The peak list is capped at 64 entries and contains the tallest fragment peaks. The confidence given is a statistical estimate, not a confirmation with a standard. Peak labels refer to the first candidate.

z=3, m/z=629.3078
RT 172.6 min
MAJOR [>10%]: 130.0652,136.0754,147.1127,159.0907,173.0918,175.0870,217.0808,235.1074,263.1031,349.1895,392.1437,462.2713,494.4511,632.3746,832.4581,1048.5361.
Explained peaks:
  147.1127 y1
  349.1895 y3
  462.2713 y4
  632.3746 y6
  832.4581 y8
  1048.5361 y10
  263.1031 b2
  392.1437 b3
  235.1074 a2
  217.0808 internal-SE
  159.0907 W immonium
Match: DFEFWLSEAEGLLAMK [firm, 99%]
Modifications: none; Monoisotopic mass: 1884.8968 Da; Share of listed intensity explained: 83%; Backbone bonds with an ion: 8 of 15; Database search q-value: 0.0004; Precursor neutral mass: 1884.902 Da; Residues the ladder does not order: D1-F2, F4-L6, S7-E8, A9-E10, G11-L12, A14-M15

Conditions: The proteins had been digested by trypsin. The measurements were made on Q Exactive Plus.